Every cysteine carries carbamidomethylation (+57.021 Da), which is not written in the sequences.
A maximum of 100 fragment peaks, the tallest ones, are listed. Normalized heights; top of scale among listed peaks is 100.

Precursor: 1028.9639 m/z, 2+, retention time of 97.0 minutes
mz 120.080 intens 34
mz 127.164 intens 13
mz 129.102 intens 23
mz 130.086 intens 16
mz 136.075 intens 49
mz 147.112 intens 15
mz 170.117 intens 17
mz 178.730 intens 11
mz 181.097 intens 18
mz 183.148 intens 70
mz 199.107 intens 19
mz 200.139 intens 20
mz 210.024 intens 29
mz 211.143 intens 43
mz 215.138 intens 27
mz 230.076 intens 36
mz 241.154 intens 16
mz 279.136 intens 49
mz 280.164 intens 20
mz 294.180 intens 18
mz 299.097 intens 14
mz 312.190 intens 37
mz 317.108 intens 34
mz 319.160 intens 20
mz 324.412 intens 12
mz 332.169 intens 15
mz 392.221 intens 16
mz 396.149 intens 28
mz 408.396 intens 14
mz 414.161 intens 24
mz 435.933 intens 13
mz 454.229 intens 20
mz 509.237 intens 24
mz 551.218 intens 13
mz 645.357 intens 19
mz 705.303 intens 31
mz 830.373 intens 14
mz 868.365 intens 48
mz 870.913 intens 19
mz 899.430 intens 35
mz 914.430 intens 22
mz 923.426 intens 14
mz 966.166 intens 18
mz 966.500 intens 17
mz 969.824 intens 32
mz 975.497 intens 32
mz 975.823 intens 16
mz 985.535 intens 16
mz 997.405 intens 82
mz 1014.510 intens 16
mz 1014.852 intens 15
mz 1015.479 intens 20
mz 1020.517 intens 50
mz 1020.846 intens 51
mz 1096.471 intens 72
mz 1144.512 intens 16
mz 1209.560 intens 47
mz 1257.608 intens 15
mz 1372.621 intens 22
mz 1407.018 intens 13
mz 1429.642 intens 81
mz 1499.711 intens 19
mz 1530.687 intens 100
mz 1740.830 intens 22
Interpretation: DGGSPITGYLVEYQEEGDK, high, 99%
Error: -6.8 ppm; Intensity explained: 59%; Bonds covered: 13 of 18; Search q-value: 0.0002; From protein: Titin (Ttn, A2ASS6); Residues: 19225-19243; Taxon: Mus musculus; Residues the ladder does not order: D1-G3, Q14-E16, G17-D18
Assignments: [(1530.687, "y(13)+"), (997.405, "y(8)+"), (1429.642, "y(12)+"), (1096.471, "y(9)+"), (183.148, "PI-CO internal"), (136.075, "immonium Y"), (868.365, "y(7)+"), (1209.560, "y(10)+"), (211.143, "PI internal"), (312.190, "PIT internal"), (230.076, "b(3)+"), (317.108, "b(4)+"), (705.303, "y(6)+"), (396.149, "b(5)-H2O+"), (215.138, "IT internal"), (509.237, "b(6)-H2O+"), (414.161, "b(5)+"), (129.102, "y(1)-H2O+"), (1740.830, "y(15)+"), (914.430, "y(16)++"), (1372.621, "y(11)+"), (319.160, "y(3)+"), (870.913, "y(15)++"), (645.357, "PITGYL internal"), (294.180, "PIT-H2O internal"), (130.086, "y(1)-NH3+"), (147.112, "y(1)+"), (299.097, "b(4)-H2O+"), (830.373, "b(9)-H2O+")]

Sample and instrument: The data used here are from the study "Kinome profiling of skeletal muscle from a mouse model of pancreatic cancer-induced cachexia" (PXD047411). The sample material stems from Mus musculus. Sample conditions: strain: C57BL/6J; material: quadriceps muscle; extract: multiplexed kinase inhibitor bead enrichment. Protease used: trypsin. Instrument and fragmentation method: Q Exactive HF, HCD.